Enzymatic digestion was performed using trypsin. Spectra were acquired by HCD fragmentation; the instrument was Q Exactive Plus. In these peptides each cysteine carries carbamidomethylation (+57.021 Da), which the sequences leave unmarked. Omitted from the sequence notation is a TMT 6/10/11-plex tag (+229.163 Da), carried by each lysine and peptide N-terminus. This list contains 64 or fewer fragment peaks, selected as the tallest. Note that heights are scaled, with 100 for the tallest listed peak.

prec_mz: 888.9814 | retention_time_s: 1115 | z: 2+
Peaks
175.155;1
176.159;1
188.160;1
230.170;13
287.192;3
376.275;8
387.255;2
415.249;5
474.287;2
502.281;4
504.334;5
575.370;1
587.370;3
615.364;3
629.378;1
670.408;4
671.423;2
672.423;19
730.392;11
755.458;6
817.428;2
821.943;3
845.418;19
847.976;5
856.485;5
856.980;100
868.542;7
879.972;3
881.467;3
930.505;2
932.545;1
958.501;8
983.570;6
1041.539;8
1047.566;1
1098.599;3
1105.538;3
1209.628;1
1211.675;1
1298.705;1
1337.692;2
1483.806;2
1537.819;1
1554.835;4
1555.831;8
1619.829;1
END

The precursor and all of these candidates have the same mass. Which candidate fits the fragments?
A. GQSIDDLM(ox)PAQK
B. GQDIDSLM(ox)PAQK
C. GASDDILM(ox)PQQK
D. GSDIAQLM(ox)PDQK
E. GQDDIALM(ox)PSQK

(A)

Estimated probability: 99%
Peak assignments: 230.170 whole tag; 287.192 b1; 376.275 y1; 387.255 a2; 415.249 b2; 474.287 a3; 502.281 b3; 504.334 y2; 575.370 y3; 587.370 a4; 615.364 b4; 672.423 y4; 730.392 b5; 755.458 y5-CH4SO; 817.428 a6; 845.418 b6; 856.980 precursor-CH4SO^2; 868.542 y6-CH4SO; 879.972 precursor-H2O^2; 930.505 a7; 932.545 y6; 958.501 b7; 983.570 y7-CH4SO; 1041.539 b8-CH4SO; 1047.566 y7; 1098.599 y8-CH4SO; 1105.538 b8; 1209.628 b10-CH4SO; 1211.675 y9-CH4SO; 1298.705 y10-CH4SO; 1337.692 b11-CH4SO